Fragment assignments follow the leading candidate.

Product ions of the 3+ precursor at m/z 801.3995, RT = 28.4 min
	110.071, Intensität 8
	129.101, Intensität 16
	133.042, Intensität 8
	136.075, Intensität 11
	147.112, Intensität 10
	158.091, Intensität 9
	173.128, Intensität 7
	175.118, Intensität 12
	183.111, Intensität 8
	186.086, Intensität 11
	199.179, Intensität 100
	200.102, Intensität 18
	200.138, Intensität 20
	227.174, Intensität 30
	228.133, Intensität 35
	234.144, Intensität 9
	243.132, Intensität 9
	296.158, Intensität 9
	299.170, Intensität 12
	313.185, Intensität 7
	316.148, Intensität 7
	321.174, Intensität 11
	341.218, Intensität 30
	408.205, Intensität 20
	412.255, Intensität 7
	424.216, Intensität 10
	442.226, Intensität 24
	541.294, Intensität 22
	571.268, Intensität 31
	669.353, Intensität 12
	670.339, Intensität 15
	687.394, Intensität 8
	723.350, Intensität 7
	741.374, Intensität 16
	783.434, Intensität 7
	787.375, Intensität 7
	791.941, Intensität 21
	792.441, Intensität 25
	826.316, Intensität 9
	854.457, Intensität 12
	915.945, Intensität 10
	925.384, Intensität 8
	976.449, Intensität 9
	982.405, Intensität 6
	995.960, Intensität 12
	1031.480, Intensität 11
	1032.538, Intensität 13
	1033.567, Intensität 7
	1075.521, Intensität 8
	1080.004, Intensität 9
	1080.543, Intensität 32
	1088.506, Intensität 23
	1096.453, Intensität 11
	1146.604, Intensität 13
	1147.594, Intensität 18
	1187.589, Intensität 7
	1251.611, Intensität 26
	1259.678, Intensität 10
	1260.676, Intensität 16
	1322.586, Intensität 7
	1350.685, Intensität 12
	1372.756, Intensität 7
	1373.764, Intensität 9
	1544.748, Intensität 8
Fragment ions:
m/z 147.112: y(1)
m/z 234.144: y(2)
m/z 321.174: y(3)
m/z 408.205: y(4)
m/z 571.268: y(5)
m/z 670.339: y(6)
m/z 741.374: y(7)
m/z 854.457: y(8)
m/z 1080.543: y(10)
m/z 1251.611: y(12)
m/z 1350.685: y(13)
m/z 1544.748: y(15)
m/z 915.945: y(18)++
m/z 995.960: y(19)++
m/z 1031.480: y(20)++
m/z 1088.506: y(21)++
m/z 227.174: b(2)
m/z 341.218: b(3)
m/z 412.255: b(4)
m/z 787.375: b(7)
m/z 129.101: y(1)-H2O
m/z 199.179: a(2)
m/z 158.091: int(NA-CO)
m/z 186.086: int(NA)
m/z 200.102: int(QA)
m/z 200.138: int(IN-CO)
m/z 228.133: int(IN)
m/z 243.132: int(EL)
m/z 299.170: int(INA)
m/z 110.071: immonium H
m/z 133.042: immonium C(cam)
m/z 136.075: immonium Y
Leading candidate: IINAC[Carbamidomethyl]SQAGHVGNPELAVYSSSK
How sure: 0.99
Elemental formula: C102H164N30O35S
Calculated monoisotopic mass: 2401.1696 Da
Backbone bonds with an ion: 17 of 22
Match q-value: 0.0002
Measured neutral mass: 2401.177 Da
Residues whose order the peaks leave open: S6-Q7, G9-H10, G12-N13, P14-E15

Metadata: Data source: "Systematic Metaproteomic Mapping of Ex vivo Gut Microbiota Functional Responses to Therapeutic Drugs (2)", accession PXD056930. Conditions of this sample: organism: human gut metagenome; material: feces (ex vivo cultured gut microbiota). The sample was digested using trypsin. Instrument = Orbitrap Exploris 480; fragmentation = HCD.